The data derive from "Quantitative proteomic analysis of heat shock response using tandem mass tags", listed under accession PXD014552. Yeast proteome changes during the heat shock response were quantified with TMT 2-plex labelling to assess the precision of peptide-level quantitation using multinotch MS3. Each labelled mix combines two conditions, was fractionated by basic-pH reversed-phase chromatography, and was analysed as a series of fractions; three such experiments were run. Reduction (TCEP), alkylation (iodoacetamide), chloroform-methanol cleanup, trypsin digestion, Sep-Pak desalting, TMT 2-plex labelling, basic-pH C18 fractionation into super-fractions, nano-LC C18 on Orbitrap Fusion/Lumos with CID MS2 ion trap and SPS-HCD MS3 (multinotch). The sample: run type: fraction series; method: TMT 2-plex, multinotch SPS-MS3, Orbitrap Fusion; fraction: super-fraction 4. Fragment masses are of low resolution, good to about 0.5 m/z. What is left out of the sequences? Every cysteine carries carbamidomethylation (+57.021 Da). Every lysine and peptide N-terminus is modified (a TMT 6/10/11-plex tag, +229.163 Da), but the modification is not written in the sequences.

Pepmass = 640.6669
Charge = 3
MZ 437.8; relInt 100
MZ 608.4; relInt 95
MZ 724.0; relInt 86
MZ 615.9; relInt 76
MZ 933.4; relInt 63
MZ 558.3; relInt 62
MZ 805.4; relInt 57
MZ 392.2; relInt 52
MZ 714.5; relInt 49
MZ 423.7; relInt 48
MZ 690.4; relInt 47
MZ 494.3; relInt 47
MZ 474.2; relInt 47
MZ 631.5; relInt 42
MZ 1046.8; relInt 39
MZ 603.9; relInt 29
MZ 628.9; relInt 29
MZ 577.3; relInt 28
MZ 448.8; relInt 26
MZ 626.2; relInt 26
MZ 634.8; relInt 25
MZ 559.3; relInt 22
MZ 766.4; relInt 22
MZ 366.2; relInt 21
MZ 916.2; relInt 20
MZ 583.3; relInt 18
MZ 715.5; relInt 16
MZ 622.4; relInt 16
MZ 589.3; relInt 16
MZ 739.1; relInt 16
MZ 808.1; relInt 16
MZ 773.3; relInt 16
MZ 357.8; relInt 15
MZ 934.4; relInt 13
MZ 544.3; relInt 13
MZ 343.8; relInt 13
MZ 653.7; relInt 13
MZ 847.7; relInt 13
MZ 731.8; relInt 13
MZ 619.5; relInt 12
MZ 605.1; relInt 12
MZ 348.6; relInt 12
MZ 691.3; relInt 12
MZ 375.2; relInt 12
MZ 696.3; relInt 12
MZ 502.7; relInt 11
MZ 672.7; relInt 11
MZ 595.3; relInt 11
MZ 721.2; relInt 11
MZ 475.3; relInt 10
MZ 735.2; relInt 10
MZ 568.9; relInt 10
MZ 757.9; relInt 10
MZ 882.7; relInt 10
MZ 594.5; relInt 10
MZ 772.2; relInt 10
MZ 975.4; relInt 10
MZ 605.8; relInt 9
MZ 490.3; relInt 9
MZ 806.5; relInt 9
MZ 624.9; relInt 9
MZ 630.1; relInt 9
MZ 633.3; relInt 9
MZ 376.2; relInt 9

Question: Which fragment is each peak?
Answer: {"357.8": "b(4)^2", "375.2": "y(3)", "437.8": "b(5)^2", "474.2": "y(4)", "475.3": "y(4) 13C", "490.3": "b(2)", "494.3": "b(6)^2", "558.3": "b(7)^2", "577.3": "b(3)", "589.3": "y(5)", "603.9": "y(10)^2", "615.9": "b(8)^2", "634.8": "p-H2O^3", "690.4": "y(6)", "691.3": "y(6) 13C", "714.5": "b(4)", "715.5": "b(4) 13C", "724.0": "b(10)^2", "805.4": "y(7)", "806.5": "y(7) 13C", "933.4": "y(8)", "934.4": "y(8) 13C"}

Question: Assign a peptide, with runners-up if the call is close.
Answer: FISHCLQDTDVSIR
Confidence in the match: firm, 99%
Close rivals: nothing close